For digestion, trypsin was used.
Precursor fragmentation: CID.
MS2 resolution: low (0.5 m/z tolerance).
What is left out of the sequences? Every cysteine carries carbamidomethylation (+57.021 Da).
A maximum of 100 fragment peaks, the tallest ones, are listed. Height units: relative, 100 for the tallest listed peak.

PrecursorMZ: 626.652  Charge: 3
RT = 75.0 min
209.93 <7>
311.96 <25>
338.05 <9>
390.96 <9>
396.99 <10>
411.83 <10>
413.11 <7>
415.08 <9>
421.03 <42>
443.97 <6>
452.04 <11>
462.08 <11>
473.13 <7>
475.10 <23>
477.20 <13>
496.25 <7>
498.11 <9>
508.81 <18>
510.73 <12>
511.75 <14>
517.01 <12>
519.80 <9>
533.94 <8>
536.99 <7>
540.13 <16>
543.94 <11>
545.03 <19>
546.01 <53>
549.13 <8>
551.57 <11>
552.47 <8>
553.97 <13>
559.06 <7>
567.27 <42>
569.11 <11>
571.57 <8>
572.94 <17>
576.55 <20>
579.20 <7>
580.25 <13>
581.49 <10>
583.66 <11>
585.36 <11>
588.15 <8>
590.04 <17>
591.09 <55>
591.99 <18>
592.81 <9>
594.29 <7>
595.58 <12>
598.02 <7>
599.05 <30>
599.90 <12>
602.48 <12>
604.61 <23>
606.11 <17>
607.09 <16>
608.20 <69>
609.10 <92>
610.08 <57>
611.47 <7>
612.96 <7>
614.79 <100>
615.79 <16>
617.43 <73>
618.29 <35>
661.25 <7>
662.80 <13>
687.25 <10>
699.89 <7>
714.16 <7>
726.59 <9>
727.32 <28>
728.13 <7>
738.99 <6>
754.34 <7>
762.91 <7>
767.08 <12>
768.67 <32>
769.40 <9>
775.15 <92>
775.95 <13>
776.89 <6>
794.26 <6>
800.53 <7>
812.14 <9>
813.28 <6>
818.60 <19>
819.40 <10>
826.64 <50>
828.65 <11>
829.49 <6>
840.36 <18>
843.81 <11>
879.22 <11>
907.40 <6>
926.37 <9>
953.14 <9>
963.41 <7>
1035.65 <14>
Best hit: ELSPQDAALLIQM(ox)NYR (firm, 99%)
Modified residues: oxidation on M13; Chemical formula: C81H132N22O27S; Intensity explained: 18%; Bonds covered: 9 of 15; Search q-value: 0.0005; Precursor neutral mass: 1876.934 Da; Order taken from the database: E1-L2, Q5-A8, Y15-R16
Identified fragments: {"y2": 338.05, "y3": 452.04, "b10++": 519.80, "y8++": 533.94, "b11-H2O++": 567.27, "b11++": 576.55, "y4": 599.05, "y4 M+1": 599.90, "y12++": 726.59, "y5": 727.32, "y5 M+1": 728.13, "y13++": 775.15, "y14++": 818.60, "y6": 840.36, "b9-H2O": 907.40}